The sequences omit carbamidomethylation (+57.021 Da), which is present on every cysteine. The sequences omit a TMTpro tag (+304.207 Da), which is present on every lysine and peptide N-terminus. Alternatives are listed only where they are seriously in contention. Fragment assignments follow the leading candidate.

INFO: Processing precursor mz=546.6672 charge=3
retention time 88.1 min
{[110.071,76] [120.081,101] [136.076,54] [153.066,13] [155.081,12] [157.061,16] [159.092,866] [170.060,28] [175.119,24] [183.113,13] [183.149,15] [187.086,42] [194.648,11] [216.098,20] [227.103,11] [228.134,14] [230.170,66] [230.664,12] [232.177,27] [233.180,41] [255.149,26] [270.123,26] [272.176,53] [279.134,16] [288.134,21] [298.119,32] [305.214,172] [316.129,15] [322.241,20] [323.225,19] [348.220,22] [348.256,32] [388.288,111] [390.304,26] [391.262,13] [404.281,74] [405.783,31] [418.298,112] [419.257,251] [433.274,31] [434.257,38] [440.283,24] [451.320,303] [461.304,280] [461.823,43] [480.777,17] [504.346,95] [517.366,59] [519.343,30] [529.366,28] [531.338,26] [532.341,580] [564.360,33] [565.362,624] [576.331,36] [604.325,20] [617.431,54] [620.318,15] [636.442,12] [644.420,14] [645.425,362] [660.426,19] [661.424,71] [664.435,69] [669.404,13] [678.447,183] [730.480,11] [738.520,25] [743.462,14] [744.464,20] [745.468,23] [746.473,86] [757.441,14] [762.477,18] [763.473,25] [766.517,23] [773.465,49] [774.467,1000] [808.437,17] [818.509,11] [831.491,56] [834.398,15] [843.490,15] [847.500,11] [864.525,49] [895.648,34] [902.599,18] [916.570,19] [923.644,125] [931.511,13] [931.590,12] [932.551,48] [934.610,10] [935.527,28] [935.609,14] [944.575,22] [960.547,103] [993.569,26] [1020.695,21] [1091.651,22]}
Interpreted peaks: b4 at 774.467, imm. W at 159.092, y2 at 565.362, b2 at 532.341, b3 at 645.425, y1 at 451.320, b1 at 419.257, y3 at 678.447, whole tag at 305.214, b5 at 960.547, a2 at 504.346, a4 at 746.473, y3-NH3 at 661.424, a3 at 617.431, y4 at 864.525, a5 at 932.551, internal EW-H2O at 298.119, y5 at 993.569, internal EW-CO at 288.134, internal EW at 316.129, internal LN at 228.134, b4-NH3 at 757.441, a1 at 391.262, y4-NH3 at 847.500
ID: NLIEWLNK
P(correct): 99%
PTMs: only the fixed ones
Molecular formula: C64[13C]14H126N14[15N]4O19
Mass error: -0.0 ppm
Matched intensity: 66%
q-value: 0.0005
Residues whose order the peaks leave open: none

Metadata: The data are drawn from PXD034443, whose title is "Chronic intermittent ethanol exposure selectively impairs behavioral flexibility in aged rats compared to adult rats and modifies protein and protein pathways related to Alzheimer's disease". Taxonomy: Rattus norvegicus. Sample details: material: hippocampus; time: aged (70 weeks old at start); tmt mix: ethanol gavage and water gavage rats; fraction: 21. Protease: trypsin. MS/MS acquired on Q Exactive HF.